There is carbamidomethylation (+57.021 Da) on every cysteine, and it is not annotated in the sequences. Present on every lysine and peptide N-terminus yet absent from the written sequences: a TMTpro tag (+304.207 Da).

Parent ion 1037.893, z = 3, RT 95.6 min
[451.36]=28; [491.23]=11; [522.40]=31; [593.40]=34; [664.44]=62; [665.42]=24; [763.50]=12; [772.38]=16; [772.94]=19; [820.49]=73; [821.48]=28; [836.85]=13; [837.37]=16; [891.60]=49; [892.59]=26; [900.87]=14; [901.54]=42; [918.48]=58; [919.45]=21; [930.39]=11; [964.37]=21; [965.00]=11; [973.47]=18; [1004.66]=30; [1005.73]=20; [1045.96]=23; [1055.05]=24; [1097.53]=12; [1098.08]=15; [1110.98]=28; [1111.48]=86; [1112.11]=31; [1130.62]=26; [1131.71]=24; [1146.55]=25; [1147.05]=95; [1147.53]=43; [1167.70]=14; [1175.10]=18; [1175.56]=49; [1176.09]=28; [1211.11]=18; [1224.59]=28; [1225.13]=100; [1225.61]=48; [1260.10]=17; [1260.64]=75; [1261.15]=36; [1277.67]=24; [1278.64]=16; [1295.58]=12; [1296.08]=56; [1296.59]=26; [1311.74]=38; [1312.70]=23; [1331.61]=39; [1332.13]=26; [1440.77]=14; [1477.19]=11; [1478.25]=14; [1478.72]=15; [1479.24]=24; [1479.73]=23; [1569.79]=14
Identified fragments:
  451.36 y1
  491.23 b2
  522.40 y2
  593.40 y3
  664.44 y4
  665.42 y4 isotope
  763.50 y5
  772.38 b11²⁺
  820.49 y6
  821.48 y6 isotope
  837.37 b12²⁺
  891.60 y7
  892.59 y7 isotope
  900.87 b13²⁺
  918.48 b6
  919.45 b6 isotope
  973.47 b15²⁺
  1004.66 y8
  1005.73 y8 isotope
  1098.08 y18²⁺
  1111.48 b17²⁺
  1130.62 b8
  1131.71 b8 isotope
  1147.05 b18²⁺
  1167.70 y9
  1175.56 b19²⁺
  1224.59 b20²⁺
  1260.10 b21²⁺
  1277.67 b9
  1278.64 b9 isotope
  1296.08 b22²⁺
  1311.74 y11
  1312.70 y11 isotope
  1331.61 b23²⁺
Best match: ADNVVDLVFHEEQGSYLAGVAAAK
Est. probability: 0.99
Backbone bonds with an ion: 16 of 23
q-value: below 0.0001
Source protein: Nucleoside ABC transporter, periplasmic nucleoside-binding protein (KY5_5017, A0A291QF21)
Organism: Streptomyces formicae
Measured neutral mass: 3110.657 Da

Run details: The biological source of the sample is Streptomyces formicae. Sample conditions: material: whole-cell biomass; medium: SFM agar; time: 5 days growth. Proteolytic enzyme: trypsin. Instrument: Orbitrap Eclipse; fragmentation: CID. The fragment scans are low resolution (about ±0.5 m/z).